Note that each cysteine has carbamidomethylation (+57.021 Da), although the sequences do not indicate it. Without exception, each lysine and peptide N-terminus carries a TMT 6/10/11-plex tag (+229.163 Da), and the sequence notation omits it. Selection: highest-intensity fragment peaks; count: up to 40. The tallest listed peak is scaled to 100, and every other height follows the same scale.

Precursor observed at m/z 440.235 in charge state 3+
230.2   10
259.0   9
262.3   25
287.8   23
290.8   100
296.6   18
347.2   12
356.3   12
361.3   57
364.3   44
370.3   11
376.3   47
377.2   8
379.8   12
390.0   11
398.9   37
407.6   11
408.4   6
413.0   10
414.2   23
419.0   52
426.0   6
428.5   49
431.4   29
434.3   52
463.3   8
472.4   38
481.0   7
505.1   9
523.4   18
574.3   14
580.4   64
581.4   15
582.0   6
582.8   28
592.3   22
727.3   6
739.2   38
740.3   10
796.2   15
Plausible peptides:
* M(+15.99)QSFGM(+15.99)K | confident
Explained intensity: 62% | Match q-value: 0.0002 | Species: Homo sapiens | Order taken from the database: Q2-S3
Fragment matches:
| m/z | ion |
|---|---|
| 290.8 | y3++ |
| 580.4 | y3 |
| 361.3 | b4-H2O++ |
| 434.3 | precursor-H2O+++ |
| 376.3 | y1 |
| 364.3 | y4++ |
| 739.2 | b4 |
| 472.4 | b6++ |
| 398.9 | b5++ |
| 262.3 | y2++ |
| 592.3 | b3 |
| 523.4 | y2 |
| 581.4 | y3 iso1 |
| 574.3 | b3-H2O |
| 370.3 | b4++ |
| 740.3 | b4 iso1 |
| 377.2 | b1 |
| 727.3 | y4 |

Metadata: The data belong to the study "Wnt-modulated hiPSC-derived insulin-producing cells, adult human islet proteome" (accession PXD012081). Species: Homo sapiens. Conditions of this sample: run type: fraction series; material: hiPSC-derived pancreatic endocrine cells and adult pancreatic islets (mixed in TMT pool); extract: basic pH reversed-phase peptide fraction. The digest was prepared with trypsin. Fragmentation: CID; instrument: Orbitrap Fusion. Fragment tolerance: 0.5 m/z.